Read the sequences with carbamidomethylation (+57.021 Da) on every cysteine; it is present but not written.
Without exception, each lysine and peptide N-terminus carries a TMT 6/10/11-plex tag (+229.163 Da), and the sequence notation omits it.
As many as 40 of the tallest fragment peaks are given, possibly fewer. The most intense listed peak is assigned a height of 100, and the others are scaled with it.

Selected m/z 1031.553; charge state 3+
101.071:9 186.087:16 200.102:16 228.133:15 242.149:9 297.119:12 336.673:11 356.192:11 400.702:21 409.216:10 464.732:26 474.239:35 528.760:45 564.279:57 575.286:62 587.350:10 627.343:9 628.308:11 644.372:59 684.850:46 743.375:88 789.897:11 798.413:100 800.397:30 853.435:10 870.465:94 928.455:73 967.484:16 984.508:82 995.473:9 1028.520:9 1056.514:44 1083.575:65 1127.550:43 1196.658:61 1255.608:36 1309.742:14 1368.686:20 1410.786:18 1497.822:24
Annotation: immonium Q (101.071); GQ internal (186.087); QA internal (200.102); LN internal (228.133); QL internal (242.149); QLN internal (356.192); b2 (474.239); b3 (575.286); y5 (587.350); y6-NH3 (627.343); y6 (644.372); b5 (743.375); b6 (800.397); y8-NH3 (853.435); y8 (870.465); b7 (928.455); y9-NH3 (967.484); y9 (984.508); a8 (1028.520); b8 (1056.514); y10 (1083.575); b9 (1127.550); y11 (1196.658); b10 (1255.608); y12 (1309.742); b11 (1368.686); y13 (1410.786); y14 (1497.822)
Best hit: EDTPAGQQAQLNLSTLLVNPEGPTLTR (99%)
Intensity explained: 73% | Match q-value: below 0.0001 | Protein match: Fatty acid synthase (FASN, A0ABI7YDG3) | Position in protein: 2363-2389 | Species: Felis catus

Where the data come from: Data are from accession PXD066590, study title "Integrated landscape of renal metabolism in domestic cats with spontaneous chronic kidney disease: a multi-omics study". This sample is of Felis catus origin. Sample conditions: material: kidney cortex. Digestion protease: trypsin. Data were collected on Orbitrap Fusion Lumos.